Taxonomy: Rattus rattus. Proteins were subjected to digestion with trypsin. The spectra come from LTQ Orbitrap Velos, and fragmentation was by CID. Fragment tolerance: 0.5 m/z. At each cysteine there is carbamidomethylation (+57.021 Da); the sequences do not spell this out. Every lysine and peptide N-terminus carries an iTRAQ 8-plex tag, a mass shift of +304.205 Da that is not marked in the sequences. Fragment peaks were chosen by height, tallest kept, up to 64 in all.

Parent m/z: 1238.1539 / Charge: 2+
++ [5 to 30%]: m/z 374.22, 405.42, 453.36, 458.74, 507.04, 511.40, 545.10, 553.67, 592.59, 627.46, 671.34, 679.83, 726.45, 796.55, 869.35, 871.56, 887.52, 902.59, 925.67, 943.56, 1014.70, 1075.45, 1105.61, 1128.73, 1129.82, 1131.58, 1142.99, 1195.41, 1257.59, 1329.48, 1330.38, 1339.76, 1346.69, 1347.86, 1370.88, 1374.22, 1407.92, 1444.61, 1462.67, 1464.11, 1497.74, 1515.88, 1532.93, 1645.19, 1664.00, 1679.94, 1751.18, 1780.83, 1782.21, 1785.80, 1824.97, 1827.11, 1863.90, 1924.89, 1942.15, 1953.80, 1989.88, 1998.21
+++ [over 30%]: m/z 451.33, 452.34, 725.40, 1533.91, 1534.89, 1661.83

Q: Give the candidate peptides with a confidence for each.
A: FSADAFADQLYQYVTK (confidence 0.99)

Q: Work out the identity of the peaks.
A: y1 451.33, a2 511.40, b4 725.40, b4 M+1 726.45, b5 796.55, b6-H2O or y5-NH3 925.67, b6 943.56, b7 1014.70, y6 1105.61, b8 1129.82, b9 1257.59, y8 1346.69, y8 M+1 1347.86, b10 1370.88, y10 1532.93, b11 1533.91, b12 1661.83, y11 1679.94, y12 1751.18, b13 1824.97

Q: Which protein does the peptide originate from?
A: Alpha-1,3/1,6-mannosyltransferase ALG2 (Alg2, A6KJG8, Rattus norvegicus), residues 398 to 413.